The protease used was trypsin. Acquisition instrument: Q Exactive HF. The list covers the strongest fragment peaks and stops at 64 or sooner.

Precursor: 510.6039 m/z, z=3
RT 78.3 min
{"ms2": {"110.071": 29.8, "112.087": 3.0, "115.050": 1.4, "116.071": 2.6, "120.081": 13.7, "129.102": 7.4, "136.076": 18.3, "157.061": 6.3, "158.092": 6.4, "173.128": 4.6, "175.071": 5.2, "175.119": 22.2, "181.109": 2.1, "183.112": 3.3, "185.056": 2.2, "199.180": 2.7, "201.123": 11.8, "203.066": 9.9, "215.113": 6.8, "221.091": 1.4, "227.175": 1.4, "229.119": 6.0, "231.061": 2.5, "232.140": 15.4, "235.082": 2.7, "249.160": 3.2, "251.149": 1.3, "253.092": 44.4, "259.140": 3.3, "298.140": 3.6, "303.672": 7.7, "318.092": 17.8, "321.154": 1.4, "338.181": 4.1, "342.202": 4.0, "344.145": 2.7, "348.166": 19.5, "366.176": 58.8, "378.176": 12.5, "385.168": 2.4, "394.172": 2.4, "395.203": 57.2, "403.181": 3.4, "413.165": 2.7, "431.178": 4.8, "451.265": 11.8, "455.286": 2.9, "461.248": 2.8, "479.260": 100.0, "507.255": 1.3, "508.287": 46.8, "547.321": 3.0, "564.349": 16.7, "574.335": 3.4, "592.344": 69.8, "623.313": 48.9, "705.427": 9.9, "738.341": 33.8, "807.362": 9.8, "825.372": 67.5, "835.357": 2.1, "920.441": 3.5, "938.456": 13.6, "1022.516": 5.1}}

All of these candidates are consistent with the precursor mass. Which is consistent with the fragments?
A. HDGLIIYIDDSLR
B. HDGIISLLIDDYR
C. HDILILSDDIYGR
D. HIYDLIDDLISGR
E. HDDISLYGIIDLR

C: HDILILSDDIYGR.

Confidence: 99%
Assignments: 479.260 [b4], 592.344 [b5], 825.372 [y7], 366.176 [b3], 395.203 [y3], 623.313 [y5], 508.287 [y4], 253.092 [b2], 738.341 [y6], 110.071 [imm H], 175.119 [y1], 348.166 [b3-H2O], 136.076 [imm Y], 318.092 [internal-SDD], 564.349 [a5], 232.140 [y2], 938.456 [y8], 378.176 [y3-NH3], 451.265 [a4], 201.123 [internal-LS], 203.066 [internal-SD], 705.427 [b6], 807.362 [y7-H2O], 215.113 [y2-NH3], 158.092 [y1-NH3], 229.119 [internal-DI], 175.071 [internal-SD-CO], 1022.516 [b9], 431.178 [internal-LSDD], 173.128 [internal-LS-CO], 338.181 [a3], 342.202 [internal-DIL], 920.441 [y8-H2O], 574.335 [b5-H2O], 183.112 [internal-LS-H2O], 112.087 [imm R-NH3], 455.286 [internal-DILI], 461.248 [b4-H2O], 344.145 [internal-DDI], 235.082 [b2-H2O], 199.180 [internal-IL-CO], 231.061 [internal-DD], 185.056 [internal-SD-H2O], 221.091 [internal-YG], 227.175 [internal-IL]